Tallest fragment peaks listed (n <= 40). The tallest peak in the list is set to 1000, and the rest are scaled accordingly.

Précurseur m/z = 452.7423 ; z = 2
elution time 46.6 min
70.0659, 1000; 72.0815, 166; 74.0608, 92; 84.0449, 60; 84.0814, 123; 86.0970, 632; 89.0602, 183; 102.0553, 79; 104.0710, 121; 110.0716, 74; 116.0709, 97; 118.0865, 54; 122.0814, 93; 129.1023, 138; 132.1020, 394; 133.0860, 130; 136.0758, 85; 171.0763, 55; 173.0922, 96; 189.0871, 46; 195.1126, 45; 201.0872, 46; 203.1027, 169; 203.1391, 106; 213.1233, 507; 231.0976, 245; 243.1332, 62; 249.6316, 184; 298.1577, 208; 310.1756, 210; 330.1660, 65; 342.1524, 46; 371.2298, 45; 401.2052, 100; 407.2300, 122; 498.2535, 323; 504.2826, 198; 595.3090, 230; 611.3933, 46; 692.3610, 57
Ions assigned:
y1 +P 116.0709
y2 +P 213.1233
y3 +P 310.1756
y4 +P 407.2300
y5 +P 504.2826
b2 +TE 231.0976
b3 +V 330.1660
b4 +A 401.2052
b5 +P 498.2535
b6 +P 595.3090
b7 +P 692.3610
y2-H2O 195.1126
a1 74.0608
a2 203.1027
imm P 70.0659
imm V 72.0815
imm E-H2O 84.0449
imm E 102.0553
Candidates:
- TEVAPPPPP, probability 99%
PTMs: none
Formula: C42H65N9O13
Precursor error: -0.2 ppm
Source protein: Chromodomain-helicase-DNA-binding protein 4 (CHD4, Q14839)
Location: 244-252
Observed mass: 903.470 Da
Residues whose order the peaks leave open: T1-E2

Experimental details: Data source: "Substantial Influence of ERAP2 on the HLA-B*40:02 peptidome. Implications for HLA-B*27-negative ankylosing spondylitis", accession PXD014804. Sample from Homo sapiens. The sample: strain: HMy2.C1R transfected with HLA-B*40:02; material: B lymphoblastoid cells; extract: HLA class I-bound peptides (W6/32 immunoaffinity, acid elution). Note that the peptides were measured with no protease digestion. How were the spectra acquired? On Q Exactive, using HCD.